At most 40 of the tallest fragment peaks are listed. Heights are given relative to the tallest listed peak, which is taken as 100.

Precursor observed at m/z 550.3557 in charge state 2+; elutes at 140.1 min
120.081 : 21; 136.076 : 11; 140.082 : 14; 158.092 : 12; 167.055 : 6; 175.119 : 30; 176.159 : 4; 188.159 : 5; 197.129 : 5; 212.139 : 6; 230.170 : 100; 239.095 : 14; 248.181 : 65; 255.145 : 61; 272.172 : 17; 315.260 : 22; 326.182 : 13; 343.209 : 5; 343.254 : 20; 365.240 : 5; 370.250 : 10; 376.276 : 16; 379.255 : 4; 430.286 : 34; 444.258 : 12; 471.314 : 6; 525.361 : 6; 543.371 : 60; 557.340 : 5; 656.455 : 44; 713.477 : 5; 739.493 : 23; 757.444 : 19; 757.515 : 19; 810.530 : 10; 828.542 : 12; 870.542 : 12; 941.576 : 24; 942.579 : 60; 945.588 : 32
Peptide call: [TMT6plex]-LSLITAPR
Confidence: very strong
PTMs: a TMT 6/10/11-plex tag on the N-terminus; Elemental formula: C47[13C]4H91N12[15N]O13; Theoretical neutral mass: 1098.6964 Da; Error: +0.4 ppm; Bonds covered: 7 of 7; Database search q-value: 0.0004; Neutral mass: 1098.697 Da; Order taken from the database: none
Interpreted peaks:
158.092: y1-NH3
175.119: y1
230.170: whole tag
255.145: y2-NH3
272.172: y2
315.260: a1
326.182: y3-NH3
343.209: y3
343.254: b1
430.286: b2
444.258: y4
525.361: b3-H2O
543.371: b3
557.340: y5
656.455: b4
739.493: b5-H2O
810.530: b6-H2O
828.542: b6

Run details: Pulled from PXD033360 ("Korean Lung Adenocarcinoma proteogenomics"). The sample analysed here came from Homo sapiens. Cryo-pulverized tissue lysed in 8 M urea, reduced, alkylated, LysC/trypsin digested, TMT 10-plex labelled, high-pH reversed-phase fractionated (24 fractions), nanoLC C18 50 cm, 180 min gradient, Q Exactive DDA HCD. Recorded for this sample: material: lung tissue; clinical group: never-smoker lung adenocarcinoma without EGFR or ALK alteration; extract: tryptic peptides, high-pH reversed-phase fraction, global proteome; fraction: 2. The proteins had been digested by trypsin. Precursors were fragmented using HCD; instrument: Q Exactive.